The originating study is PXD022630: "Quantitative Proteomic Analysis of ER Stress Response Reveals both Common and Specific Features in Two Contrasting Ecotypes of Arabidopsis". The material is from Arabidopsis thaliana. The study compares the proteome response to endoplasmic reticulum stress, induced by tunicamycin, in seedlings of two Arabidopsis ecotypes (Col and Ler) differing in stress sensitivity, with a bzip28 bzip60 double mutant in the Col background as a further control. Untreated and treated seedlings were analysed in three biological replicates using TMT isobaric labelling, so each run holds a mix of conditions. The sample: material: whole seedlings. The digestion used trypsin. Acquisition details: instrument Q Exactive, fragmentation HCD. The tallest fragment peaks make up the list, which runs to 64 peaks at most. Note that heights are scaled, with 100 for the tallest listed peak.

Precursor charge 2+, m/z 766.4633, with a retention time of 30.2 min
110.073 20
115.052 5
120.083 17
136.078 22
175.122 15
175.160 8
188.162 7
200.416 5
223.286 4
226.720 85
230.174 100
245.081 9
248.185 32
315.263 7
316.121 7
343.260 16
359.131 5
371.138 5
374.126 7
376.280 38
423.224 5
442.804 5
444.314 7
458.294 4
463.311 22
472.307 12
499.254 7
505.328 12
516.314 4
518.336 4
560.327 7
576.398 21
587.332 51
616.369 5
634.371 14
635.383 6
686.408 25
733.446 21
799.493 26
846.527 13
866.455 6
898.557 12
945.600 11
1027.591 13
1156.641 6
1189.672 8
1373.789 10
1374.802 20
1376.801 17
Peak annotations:
* 230.174 = whole tag
* 315.263 = a1
* 343.260 = b1
* 376.280 = y1
* 444.314 = a2
* 472.307 = b2
* 505.328 = y2
* 587.332 = b3
* 616.369 = y3-18
* 634.371 = y3
* 635.383 = y3 M+1
* 686.408 = b4
* 733.446 = y4
* 799.493 = b5
* 846.527 = y5
* 898.557 = b6
* 945.600 = y6
* 1027.591 = b7
* 1156.641 = b8
* 1189.672 = y8
What it could be:
- (+229.16)-LEDVIVEEK(+229.16) (high)
PTMs: a TMT 6/10/11-plex tag on the N-terminus and a TMT 6/10/11-plex tag on K9 | Molecular formula: C63[13C]8H120N12[15N]2O22 | Monoisotopic mass: 1530.8911 Da